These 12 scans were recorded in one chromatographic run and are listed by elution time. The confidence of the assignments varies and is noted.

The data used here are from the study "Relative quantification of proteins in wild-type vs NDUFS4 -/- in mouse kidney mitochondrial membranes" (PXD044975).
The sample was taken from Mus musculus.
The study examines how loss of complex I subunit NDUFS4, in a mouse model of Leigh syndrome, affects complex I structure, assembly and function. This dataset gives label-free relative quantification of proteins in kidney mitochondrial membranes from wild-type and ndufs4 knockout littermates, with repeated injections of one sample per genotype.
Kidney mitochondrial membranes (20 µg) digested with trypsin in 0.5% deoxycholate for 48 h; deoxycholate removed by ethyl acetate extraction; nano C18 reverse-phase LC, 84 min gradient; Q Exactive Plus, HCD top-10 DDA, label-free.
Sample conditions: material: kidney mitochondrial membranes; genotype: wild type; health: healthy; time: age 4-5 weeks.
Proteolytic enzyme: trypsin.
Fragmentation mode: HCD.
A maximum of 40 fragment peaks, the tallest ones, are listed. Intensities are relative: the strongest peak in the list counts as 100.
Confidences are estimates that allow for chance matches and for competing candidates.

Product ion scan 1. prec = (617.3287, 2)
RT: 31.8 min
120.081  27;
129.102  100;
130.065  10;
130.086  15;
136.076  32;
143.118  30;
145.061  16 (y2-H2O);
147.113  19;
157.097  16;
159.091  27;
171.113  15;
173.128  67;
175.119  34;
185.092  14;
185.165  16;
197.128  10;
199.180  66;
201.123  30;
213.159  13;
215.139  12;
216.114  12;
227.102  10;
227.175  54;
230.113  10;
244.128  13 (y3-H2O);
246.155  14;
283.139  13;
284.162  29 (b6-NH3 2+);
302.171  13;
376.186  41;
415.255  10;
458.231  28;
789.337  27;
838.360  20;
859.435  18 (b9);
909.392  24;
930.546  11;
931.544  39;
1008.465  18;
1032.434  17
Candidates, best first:
  KADIGVAM[Oxidation]GIVGS [toss-up]

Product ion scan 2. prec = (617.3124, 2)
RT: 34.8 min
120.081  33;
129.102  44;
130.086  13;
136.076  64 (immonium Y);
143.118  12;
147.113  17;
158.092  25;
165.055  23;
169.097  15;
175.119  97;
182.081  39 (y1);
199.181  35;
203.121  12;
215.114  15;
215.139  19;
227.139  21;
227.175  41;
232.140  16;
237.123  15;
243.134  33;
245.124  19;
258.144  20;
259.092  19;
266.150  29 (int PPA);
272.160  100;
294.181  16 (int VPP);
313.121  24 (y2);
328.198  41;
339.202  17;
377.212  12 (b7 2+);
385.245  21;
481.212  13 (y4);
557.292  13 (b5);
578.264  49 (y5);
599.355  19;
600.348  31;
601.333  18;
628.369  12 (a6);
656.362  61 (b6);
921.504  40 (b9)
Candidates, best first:
  KAEEVVPPAMY [near certain]
Theoretical neutral mass: 1232.6111 Da

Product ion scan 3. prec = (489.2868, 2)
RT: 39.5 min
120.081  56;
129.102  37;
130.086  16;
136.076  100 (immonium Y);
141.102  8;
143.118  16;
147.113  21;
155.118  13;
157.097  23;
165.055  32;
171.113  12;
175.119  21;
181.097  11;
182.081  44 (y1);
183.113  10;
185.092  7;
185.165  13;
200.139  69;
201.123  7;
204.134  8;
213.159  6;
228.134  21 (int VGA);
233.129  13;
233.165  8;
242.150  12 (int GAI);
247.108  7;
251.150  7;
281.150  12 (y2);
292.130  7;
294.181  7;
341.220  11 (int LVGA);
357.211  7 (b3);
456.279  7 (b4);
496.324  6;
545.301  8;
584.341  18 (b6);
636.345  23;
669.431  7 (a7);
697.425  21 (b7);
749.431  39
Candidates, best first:
  DKLVGAIVY [near certain]
Theoretical neutral mass: 976.5593 Da

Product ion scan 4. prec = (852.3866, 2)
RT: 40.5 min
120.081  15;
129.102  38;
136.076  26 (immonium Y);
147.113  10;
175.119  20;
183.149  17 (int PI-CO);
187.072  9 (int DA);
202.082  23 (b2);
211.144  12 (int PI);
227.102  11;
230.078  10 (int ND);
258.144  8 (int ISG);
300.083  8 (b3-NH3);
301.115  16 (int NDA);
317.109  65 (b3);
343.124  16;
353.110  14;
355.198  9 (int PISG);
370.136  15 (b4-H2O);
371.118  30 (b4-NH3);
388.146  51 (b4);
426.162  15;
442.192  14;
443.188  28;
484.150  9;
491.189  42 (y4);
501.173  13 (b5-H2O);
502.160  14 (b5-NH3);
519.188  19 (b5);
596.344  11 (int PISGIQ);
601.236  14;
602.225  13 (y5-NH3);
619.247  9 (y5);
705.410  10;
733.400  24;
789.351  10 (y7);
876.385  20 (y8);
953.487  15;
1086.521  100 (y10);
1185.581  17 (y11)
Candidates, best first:
  SNDAMVPISGIQHGYD [near certain]
Theoretical neutral mass: 1702.7621 Da

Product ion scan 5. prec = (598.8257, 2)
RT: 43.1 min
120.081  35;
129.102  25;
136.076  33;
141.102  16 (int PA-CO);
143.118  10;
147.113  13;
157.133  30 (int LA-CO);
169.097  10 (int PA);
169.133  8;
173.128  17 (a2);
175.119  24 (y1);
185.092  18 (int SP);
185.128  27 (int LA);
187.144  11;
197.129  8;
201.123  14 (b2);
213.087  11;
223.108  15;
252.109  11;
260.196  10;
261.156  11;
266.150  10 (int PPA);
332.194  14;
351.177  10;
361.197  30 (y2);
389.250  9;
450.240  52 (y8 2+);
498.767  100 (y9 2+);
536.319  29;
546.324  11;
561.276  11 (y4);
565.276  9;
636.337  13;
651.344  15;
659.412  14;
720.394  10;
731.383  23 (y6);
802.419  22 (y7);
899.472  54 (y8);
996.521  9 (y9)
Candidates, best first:
  LSPPAGLAEWR [near certain]
Theoretical neutral mass: 1195.6350 Da

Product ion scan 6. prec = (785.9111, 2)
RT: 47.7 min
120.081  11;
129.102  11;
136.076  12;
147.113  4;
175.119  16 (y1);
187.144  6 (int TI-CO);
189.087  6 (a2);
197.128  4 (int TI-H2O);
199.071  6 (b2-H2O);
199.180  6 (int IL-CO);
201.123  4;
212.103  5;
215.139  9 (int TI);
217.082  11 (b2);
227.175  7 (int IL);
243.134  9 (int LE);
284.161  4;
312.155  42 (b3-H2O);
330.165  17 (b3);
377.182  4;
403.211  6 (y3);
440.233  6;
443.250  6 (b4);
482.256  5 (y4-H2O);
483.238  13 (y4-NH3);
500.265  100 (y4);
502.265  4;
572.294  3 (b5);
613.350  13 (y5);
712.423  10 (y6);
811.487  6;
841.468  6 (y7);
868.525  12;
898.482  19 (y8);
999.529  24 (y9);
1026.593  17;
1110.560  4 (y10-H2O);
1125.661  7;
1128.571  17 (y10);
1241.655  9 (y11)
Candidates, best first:
  DTILETGEVIPPMR [near certain]
Theoretical neutral mass: 1569.8072 Da

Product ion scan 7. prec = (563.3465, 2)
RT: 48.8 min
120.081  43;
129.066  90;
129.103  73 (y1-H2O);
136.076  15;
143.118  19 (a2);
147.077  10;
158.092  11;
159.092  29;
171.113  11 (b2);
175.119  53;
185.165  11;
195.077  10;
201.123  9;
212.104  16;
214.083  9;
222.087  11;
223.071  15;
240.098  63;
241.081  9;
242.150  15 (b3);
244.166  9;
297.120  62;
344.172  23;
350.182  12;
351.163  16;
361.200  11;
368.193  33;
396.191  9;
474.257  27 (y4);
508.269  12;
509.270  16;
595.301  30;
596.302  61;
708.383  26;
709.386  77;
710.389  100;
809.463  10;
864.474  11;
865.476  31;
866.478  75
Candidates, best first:
  GLAALLLPETK [long shot]

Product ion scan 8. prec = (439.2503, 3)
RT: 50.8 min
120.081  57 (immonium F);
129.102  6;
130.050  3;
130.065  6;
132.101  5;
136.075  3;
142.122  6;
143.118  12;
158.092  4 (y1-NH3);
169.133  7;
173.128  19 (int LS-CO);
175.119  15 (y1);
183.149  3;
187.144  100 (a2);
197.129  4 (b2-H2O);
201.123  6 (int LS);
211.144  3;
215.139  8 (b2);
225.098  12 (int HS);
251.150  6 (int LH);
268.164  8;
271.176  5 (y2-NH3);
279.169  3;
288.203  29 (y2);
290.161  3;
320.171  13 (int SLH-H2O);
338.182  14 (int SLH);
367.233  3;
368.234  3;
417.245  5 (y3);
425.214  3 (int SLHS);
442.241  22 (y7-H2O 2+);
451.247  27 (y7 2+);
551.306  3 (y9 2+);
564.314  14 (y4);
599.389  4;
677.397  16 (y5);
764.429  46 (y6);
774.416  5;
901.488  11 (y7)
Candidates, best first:
  TLSLHSLFELR [near certain]
Theoretical neutral mass: 1314.7296 Da

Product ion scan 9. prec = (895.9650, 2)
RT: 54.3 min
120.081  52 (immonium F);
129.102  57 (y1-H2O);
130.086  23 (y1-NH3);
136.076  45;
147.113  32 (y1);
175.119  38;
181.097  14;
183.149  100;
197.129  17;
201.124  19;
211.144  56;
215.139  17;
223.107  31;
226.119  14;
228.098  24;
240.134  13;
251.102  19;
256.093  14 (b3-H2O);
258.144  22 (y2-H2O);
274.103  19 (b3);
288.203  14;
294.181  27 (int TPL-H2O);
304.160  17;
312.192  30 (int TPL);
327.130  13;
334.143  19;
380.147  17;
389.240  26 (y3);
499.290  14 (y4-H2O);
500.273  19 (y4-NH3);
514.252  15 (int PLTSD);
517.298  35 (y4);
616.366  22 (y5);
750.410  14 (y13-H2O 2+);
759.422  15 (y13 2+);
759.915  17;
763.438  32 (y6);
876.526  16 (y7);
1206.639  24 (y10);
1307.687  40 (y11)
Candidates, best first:
  DGTPLTSDQIFVQLEK [near certain]
Theoretical neutral mass: 1789.9098 Da

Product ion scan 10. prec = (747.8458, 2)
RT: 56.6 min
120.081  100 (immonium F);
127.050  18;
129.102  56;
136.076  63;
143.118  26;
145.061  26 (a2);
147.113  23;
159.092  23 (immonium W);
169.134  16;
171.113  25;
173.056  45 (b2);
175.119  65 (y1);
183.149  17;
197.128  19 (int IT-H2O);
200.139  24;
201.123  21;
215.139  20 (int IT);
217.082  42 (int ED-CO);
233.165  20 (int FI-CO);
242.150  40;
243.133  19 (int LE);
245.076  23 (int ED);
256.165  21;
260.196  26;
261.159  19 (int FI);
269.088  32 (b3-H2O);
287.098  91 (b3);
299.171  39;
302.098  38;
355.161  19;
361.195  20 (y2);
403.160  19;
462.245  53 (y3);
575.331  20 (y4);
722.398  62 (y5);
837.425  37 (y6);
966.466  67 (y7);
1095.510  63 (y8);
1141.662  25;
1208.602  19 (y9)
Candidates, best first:
  DGNLEEDFITWR [near certain]
Theoretical neutral mass: 1493.6787 Da

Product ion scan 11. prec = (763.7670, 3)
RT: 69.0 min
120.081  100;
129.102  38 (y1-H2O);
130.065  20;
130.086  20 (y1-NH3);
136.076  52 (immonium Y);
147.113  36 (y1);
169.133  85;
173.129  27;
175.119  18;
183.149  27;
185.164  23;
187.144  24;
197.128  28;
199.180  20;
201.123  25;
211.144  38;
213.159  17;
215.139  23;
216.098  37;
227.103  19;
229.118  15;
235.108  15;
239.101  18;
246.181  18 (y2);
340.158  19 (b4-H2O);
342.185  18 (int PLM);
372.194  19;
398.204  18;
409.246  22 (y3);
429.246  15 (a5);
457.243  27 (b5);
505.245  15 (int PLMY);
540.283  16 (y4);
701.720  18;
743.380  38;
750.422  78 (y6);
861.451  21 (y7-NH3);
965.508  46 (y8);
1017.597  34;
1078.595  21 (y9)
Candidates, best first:
  AASQVLLGSGLTILSQPLMYVK [very likely]
Theoretical neutral mass: 2288.2814 Da

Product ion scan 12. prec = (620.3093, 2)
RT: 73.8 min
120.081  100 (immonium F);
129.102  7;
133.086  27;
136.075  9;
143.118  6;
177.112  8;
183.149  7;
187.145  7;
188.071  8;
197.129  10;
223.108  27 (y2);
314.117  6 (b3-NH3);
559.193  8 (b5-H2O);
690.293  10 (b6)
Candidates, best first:
  QAMMDIITLFG [toss-up]